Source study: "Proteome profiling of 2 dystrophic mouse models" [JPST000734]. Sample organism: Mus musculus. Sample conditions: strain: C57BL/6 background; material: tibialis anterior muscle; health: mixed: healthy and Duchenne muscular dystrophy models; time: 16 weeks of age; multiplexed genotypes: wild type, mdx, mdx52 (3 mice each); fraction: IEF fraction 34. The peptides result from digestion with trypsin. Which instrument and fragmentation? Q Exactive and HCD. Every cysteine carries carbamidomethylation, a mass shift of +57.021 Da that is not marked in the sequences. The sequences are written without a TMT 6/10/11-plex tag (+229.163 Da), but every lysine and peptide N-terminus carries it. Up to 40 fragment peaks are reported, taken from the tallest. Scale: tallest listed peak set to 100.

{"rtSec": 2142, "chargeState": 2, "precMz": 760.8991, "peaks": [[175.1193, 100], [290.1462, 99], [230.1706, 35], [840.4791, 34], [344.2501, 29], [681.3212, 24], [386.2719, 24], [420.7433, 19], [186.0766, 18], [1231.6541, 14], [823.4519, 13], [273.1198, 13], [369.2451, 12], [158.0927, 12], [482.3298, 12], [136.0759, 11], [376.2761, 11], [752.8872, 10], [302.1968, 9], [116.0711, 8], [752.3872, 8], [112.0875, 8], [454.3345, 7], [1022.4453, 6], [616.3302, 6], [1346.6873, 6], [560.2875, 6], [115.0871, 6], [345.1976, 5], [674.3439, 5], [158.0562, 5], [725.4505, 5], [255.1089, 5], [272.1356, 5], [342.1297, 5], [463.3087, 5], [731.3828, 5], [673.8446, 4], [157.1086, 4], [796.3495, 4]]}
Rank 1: RLPEDLYN[+0.9840]DR (high)
Formula: C63[13C]4H106N17[15N]O22; Error: +0.2 ppm; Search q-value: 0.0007; Organism: Mus musculus
Assigned peaks:
immonium R-NH3: 112.0875
immonium Y: 136.0759
y1-H2O+: 157.1086
y1-NH3+: 158.0927
y1+: 175.1193
tag ion: 230.1706
y2-H2O+: 272.1356
y2-NH3+: 273.1198
y2+: 290.1462
internal-PED: 342.1297
b1+: 386.2719
b5++: 420.7433
b2-NH3+: 482.3298
b8++: 616.3302
b9++: 673.8446
b9++ isotope: 674.3439
y5+: 681.3212
b4+: 725.4505
p-NH3++: 752.3872
p-NH3++ isotope: 752.8872
y6+: 796.3495
b5-NH3+: 823.4519
b5+: 840.4791
y8+: 1022.4453
b8+: 1231.6541
b9+: 1346.6873